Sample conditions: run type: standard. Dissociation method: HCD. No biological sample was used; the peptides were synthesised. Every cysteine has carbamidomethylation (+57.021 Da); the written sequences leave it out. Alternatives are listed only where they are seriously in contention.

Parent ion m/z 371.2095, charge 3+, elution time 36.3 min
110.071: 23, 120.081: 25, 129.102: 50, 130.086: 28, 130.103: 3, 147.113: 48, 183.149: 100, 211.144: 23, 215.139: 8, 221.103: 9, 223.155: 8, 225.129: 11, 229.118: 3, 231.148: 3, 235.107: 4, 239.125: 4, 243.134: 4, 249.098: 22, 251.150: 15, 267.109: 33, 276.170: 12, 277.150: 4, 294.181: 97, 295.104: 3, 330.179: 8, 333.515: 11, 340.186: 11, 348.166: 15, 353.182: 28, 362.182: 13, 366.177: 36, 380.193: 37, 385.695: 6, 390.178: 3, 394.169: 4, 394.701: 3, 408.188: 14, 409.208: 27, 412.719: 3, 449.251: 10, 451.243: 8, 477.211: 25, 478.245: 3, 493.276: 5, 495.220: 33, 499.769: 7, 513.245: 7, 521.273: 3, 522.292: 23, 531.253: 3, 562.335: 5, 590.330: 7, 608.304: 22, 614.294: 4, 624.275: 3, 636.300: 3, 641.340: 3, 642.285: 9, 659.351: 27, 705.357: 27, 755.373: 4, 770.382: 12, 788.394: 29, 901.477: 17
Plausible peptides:
1) IPIEHLDFK [0.99]
Mods: none; Calculated monoisotopic mass: 1110.6073 Da; Precursor error: -0.6 ppm; Intensity explained: 82%; Bond coverage: 8 of 8; Measured neutral mass: 1110.607 Da; Residues the ladder does not order: none
Interpreted peaks:
- 183.149: a2+
- 294.181: y2+
- 129.102: y1-H2O+
- 147.113: y1+
- 380.193: int IEH
- 366.177: int HLD
- 495.220: int EHLD
- 267.109: int EH
- 788.394: y6+
- 130.086: y1-NH3+
- 659.351: y5+
- 705.357: int PIEHLD
- 409.208: y3+
- 120.081: imm(F)
- 110.071: imm(H)
- 522.292: y4+
- 211.144: b2+
- 249.098: int EH-H2O
- 901.477: y7+
- 251.150: int HL
- 362.182: int IEH-H2O
- 770.382: y6-H2O+
- 276.170: y2-H2O+
- 333.515: y8+++
- 340.186: int PIE
- 330.179: y5++
- 215.139: int IE-CO
- 223.155: int HL-CO
- 451.243: y7++
- 590.330: b5+
- 513.245: int HLDF
- 499.769: y8++
- 385.695: y6-H2O++
- 493.276: int IEHL
- 562.335: a5+
- 243.134: int IE
- 394.701: y6++
- 229.118: int LD
- 641.340: y5-H2O+